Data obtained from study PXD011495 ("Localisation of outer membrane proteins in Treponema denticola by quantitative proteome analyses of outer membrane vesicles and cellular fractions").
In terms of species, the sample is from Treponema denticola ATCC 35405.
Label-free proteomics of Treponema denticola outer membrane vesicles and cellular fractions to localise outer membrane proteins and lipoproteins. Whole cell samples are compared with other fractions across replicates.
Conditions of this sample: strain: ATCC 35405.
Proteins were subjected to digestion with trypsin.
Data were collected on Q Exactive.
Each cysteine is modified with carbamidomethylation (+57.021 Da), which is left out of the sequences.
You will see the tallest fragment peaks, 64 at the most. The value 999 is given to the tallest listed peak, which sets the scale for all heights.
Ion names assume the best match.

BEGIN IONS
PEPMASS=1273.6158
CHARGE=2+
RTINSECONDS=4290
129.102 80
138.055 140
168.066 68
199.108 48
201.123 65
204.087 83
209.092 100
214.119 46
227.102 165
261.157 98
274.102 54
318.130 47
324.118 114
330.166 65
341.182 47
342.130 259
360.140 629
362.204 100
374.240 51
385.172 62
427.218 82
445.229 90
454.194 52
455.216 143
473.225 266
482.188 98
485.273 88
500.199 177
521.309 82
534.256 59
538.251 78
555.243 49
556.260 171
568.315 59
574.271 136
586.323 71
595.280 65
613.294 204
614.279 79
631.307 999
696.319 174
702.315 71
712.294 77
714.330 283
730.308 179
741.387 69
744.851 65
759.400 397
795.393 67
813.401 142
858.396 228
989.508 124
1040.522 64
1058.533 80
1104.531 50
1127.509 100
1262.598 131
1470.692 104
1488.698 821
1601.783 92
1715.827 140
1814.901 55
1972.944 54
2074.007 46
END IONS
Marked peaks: 631.307 = y6 | 1488.698 = y14 | 360.140 = b3 | 759.400 = y7 | 714.330 = b7-H2O | 473.225 = b4 | 342.130 = b3-H2O | 500.199 = int PEGTD | 696.319 = y13++ | 556.260 = b5-H2O | 227.102 = b2-H2O | 455.216 = b4-H2O | 813.401 = b8-H2O | 1715.827 = y16 | 574.271 = b5 | 1262.598 = y12 | 989.508 = y9 | 1470.692 = y14-H2O | 362.204 = y3 | 1601.783 = y15 | 445.229 = a4 | 129.102 = y1-H2O | 1058.533 = b10 | 614.279 = y6-NH3 | 741.387 = y7-H2O | 330.166 = int TDI | 744.851 = y14++ | 201.123 = int TV | 1040.522 = b10-H2O | 385.172 = int PEGT | 534.256 = y5 | 1814.901 = y17 | 274.102 = int GTD | 1972.944 = y19 | 1104.531 = y10 | 214.119 = int VN | 2074.007 = y20
ID: (ac)-TTDITGTVNLPEGTDMVKPGDNTK - fairly confident, 85%
Monoisotopic mass: 2545.2218 Da; Mass error: -1.9 ppm; Share of listed intensity explained: 73%; Source protein: Elongation factor Tu (tuf, Q73PN3); Residues: 336-359; Measured neutral mass: 2545.217 Da; Residues the ladder does not order: T1-D3, G6-T7, G13-T14, M16-V17, G20-D21, N22-K24